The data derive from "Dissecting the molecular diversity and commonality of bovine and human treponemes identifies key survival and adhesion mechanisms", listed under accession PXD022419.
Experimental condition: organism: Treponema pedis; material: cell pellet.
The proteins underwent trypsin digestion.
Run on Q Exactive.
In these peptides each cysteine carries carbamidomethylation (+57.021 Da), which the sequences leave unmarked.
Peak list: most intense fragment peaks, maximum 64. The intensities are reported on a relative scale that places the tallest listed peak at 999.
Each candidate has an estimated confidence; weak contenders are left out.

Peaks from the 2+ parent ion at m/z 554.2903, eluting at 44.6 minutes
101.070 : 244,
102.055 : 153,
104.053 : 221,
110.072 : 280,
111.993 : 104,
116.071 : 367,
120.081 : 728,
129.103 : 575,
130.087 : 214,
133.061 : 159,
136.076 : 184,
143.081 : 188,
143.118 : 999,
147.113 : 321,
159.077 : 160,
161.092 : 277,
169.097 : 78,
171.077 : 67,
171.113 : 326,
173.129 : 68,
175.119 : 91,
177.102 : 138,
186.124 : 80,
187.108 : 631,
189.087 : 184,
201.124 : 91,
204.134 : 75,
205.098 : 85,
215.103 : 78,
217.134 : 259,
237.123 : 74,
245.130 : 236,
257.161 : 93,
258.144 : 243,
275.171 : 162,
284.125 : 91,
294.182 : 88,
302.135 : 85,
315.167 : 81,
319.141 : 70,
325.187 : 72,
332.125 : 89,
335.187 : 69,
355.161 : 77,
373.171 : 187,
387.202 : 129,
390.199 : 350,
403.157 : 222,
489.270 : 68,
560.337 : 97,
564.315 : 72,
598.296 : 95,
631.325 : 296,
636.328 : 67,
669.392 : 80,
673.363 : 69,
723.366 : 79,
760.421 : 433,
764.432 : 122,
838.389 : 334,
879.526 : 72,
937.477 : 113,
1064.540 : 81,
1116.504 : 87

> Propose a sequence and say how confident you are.
GIVDSFVNEK
How sure: 99%
Not ruled out: n/a

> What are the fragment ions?
  143.118 a2
  120.081 F immonium
  129.103 y1-H2O
  390.199 y3
  838.389 y7
  171.113 b2
  147.113 y1
  258.144 y2-H2O
  130.087 y1-NH3
  373.171 y3-NH3
  102.055 E immonium
  937.477 y8
  284.125 VDS-H2O internal
  302.135 VDS internal
  723.366 y6
  489.270 y4
  636.328 y5